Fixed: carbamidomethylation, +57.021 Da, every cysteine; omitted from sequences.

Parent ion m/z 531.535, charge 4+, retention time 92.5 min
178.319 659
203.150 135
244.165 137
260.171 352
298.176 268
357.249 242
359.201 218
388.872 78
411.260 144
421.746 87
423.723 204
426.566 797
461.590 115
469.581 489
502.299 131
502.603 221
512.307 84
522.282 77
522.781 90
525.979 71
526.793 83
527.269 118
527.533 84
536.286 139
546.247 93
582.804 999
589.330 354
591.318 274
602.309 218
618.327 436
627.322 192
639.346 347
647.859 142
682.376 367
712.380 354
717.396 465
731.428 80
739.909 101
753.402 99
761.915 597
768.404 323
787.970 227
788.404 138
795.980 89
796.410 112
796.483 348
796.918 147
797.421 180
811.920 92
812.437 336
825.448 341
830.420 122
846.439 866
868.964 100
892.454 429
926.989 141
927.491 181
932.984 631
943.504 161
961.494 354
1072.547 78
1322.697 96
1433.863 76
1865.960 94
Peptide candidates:
#1 KGGEISHVLNEIEVTCLPK: 99%
Chemical formula: C92H155N25O30S; Theoretical neutral mass: 2122.1092 Da; Intensity explained: 71%; Stretches of unproven order: K1-G2, E4-I5, H7-N10, P18-K19
Ion assignments:
203.150 c2+
244.165 y2+
260.171 c3+
357.249 y3+
359.201 y6++
388.872 b11+++
423.723 y7++
426.566 b12+++
469.581 b13+++
502.299 c5+
502.603 b14+++
526.793 c10++
536.286 b15+++
582.804 b11++
589.330 c6+
591.318 c11++
602.309 z5+
618.327 y5+
627.322 b17+++
639.346 b12++
647.859 c12++
712.380 c13++
717.396 y6+
753.402 b14++
761.915 c14++
768.404 z13++
811.920 z14++
812.437 c15++
830.420 z7+
846.439 y7+
892.454 c16++
932.984 z16++
943.504 z8+
961.494 z17++
1072.547 z9+
1865.960 z16+H+

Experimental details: Sample details: organism: Homo sapiens; method: Orbitrap Fusion Lumos, trypsin digest, EThcD. The peptides result from digestion with trypsin. Fragmentation was done with EThcD.